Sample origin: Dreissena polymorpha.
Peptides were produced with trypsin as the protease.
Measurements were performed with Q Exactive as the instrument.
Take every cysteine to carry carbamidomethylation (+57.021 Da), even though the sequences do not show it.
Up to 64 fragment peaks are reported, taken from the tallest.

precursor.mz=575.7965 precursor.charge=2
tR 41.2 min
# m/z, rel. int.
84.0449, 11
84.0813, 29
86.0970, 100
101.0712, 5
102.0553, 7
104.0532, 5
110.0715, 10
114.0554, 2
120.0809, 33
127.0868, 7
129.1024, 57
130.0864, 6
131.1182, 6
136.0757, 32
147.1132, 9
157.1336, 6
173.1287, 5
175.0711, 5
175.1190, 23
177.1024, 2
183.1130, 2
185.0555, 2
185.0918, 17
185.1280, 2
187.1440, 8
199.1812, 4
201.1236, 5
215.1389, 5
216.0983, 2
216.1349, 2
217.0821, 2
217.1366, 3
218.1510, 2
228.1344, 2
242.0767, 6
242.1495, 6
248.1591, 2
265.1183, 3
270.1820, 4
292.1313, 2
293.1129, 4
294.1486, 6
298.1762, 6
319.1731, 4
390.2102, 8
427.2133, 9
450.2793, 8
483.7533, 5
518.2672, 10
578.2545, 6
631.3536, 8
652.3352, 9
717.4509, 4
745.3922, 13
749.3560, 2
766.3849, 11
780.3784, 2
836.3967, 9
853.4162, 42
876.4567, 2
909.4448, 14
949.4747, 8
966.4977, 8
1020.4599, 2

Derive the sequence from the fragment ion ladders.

For precursor m/z 575.7965 and charge 2+: neutral mass 1149.578 Da.

The y series goes from the C-terminus, and its starting value is water plus a proton (19.018):
y1 175.1190: +156.1012 = R
y3 450.2793: +275.1603 = possibly F + K
y5 652.3352: +202.0559 = possibly D + S
y6 766.3849: +114.0497 = N
y7 853.4162: +87.0313 = S
y8 966.4977: +113.0815 = L/I
Step from the final y ion to the whole peptide (MH+): 184.09 = possibly P + S

b series | from N-terminus | start H+ (1.007):
b1 114.0554: +113.0481 = A with the terminal +42.01
b2 185.0918: +71.0364 = A
b3 298.1762: +113.0844 = L/I

The steps fix [Acetyl]-AALSN[202.0559][275.1603]R, where a mass stands for residues that they leave open. Any L could be I.

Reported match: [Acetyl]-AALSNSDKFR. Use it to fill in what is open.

Gap 202.0559 -> SD (202.059)
Gap 275.1603 -> KF (275.163)
The whole peptide comes to 1149.578 Da, against 1149.578 measured.

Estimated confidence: 99%
Ions assigned:
ion	m/z
y1	175.1190
y3	450.2793
y5	652.3352
y6	766.3849
y7	853.4162
y7²⁺	427.2133
y8	966.4977
y8²⁺	483.7533
b1	114.0554
b2	185.0918
b3	298.1762
y6-NH3	749.3560
y7-NH3	836.3967
y8-NH3	949.4747
a3	270.1820
int(AL-CO)	157.1336
int(LS-CO)	173.1287
int(LS-H2O)	183.1130
int(AL)	185.1280
int(LS)	201.1236
K-NH3 immonium	84.0813
L/I immonium	86.0970
F immonium	120.0809